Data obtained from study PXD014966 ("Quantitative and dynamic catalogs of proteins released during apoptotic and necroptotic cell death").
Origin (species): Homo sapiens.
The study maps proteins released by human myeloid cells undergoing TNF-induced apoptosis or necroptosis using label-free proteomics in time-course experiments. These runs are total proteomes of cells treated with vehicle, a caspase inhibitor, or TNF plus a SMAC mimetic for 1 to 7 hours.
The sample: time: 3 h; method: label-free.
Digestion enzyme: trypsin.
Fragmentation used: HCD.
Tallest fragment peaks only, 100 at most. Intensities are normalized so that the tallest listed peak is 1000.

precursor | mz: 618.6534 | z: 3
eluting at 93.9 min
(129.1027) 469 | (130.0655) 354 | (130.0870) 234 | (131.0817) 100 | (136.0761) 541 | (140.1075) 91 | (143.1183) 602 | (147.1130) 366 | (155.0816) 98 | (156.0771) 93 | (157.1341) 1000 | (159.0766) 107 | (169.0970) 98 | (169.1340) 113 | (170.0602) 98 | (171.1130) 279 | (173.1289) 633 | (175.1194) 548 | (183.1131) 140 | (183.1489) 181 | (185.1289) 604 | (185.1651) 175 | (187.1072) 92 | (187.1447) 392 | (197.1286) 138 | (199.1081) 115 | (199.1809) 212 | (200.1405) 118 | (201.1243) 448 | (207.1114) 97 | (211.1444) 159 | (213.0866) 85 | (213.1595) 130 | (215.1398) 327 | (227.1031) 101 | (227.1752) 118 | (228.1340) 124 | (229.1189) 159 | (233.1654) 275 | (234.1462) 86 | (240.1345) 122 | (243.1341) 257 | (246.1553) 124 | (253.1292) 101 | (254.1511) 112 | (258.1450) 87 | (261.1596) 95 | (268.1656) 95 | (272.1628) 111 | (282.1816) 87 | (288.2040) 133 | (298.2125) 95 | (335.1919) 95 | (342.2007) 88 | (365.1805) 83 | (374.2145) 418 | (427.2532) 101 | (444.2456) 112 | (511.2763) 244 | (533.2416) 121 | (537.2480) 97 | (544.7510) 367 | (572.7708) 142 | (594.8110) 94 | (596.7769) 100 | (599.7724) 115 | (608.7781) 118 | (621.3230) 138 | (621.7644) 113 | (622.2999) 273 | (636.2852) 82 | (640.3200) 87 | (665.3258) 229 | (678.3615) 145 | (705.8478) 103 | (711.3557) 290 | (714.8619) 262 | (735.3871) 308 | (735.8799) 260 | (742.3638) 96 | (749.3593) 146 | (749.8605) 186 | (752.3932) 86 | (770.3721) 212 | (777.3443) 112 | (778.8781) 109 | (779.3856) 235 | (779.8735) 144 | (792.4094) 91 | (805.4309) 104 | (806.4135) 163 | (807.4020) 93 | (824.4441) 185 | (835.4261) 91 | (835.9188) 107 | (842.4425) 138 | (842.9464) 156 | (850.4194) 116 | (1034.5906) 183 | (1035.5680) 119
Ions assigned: {"y1": 175.1194, "y2": 246.1553, "y3": 374.2145, "y4": 511.2763, "y5": 640.3200, "y6": 711.3557, "y7": 824.4441, "y9": 1034.5906, "y13++": 778.8781, "y14++": 835.4261, "b2": 185.1289, "b3": 298.2125, "y5-H2O": 622.2999, "y7-NH3": 807.4020, "y13-NH3++": 770.3721, "a2": 157.1341}
Proposed peptide: ALIEVLQPLIAEHQAR + an iron(III) ion in place of three protons (+52.911 Da) (site open)
Conf.: 90%
Not ruled out: none in contention
Measured neutral mass: 1852.938 Da